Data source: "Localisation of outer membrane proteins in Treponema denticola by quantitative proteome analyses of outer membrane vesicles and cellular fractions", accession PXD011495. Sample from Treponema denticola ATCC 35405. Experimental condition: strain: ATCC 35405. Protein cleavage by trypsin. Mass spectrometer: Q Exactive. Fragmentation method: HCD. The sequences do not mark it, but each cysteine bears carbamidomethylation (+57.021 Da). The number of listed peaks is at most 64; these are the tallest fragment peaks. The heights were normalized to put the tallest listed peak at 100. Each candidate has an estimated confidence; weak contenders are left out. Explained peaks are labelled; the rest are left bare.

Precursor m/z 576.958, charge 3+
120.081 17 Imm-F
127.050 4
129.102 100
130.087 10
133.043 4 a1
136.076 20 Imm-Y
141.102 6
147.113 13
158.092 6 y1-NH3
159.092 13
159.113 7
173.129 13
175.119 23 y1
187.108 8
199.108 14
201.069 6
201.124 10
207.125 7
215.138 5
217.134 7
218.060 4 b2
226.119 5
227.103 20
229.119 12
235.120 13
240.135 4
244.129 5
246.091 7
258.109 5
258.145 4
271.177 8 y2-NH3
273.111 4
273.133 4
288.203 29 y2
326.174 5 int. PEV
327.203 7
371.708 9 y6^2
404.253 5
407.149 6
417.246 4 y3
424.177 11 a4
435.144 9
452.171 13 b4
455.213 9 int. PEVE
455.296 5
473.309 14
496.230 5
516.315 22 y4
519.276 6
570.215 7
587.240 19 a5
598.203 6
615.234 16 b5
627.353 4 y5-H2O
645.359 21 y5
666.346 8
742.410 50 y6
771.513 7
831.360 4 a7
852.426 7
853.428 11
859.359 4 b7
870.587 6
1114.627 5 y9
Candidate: CGPHYPFKPEVELR
Probability: 0.99
Alternatives: none close
PTMs: only the fixed ones
Formula: C79H117N21O21S
Calculated mass: 1727.8454 Da
Bond coverage: 10 of 13
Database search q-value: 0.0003
Source protein: Asparaginase (TDE_0198, Q73R93)
Protein positions: 104-117
Probably co-isolated: VSIWFDKEK (2+, m/z 576.31): y1 at 147.113 | b2 at 187.108 | y3 at 404.253 | y4 at 519.276 | y5 at 666.346 | y6 at 852.426